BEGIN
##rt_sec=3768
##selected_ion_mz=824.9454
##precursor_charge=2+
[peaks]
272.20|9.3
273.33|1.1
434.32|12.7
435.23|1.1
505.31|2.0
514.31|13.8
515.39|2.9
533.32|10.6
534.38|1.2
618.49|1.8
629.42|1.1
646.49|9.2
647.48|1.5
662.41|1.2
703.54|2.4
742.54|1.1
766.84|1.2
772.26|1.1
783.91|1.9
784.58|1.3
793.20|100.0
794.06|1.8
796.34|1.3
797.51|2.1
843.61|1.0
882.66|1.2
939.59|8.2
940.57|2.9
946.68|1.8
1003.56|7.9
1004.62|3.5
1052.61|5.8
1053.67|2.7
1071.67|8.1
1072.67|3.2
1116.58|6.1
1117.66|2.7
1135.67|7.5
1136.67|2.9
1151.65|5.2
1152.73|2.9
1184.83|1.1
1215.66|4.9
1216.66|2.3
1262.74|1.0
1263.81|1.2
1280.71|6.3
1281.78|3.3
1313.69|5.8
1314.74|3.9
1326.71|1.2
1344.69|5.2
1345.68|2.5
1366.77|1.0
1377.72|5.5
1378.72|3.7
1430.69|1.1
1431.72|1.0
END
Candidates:
- [+304.2054]-EVIGGM[+15.9949]LDLEPR, probability 0.99
Modified residues: an iTRAQ 8-plex tag on the N-terminus and oxidation on M6; Calculated monoisotopic mass: 1647.8809 Da; Bonds covered: 6 of 11; Residues the ladder does not order: G5-D8, L9-E10, P11-R12
Assigned peaks: 272.20 -> y2, 514.31 -> y4, 1003.56 -> y9, 1116.58 -> y10, 1215.66 -> y11, 434.32 -> b1, 533.32 -> b2, 646.49 -> b3, 703.54 -> b4, 1135.67 -> b8, 1377.72 -> b10, 435.23 -> b1 isotope, 534.38 -> b2 isotope, 647.48 -> b3 isotope, 1004.62 -> y9 isotope, 1136.67 -> b8 isotope, 1216.66 -> y11 isotope, 1378.72 -> b10 isotope

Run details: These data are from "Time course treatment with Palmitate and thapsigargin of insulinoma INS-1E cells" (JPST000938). Sample: Rattus rattus. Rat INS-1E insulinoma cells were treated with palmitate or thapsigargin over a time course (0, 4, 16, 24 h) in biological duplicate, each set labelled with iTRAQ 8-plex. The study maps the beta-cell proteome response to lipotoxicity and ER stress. Sample conditions: material: INS-1E insulinoma cells; strain: INS-1E. The digest was prepared with trypsin. Setup: LTQ Orbitrap Velos, CID. Expect fragment mass errors of up to 0.5 m/z.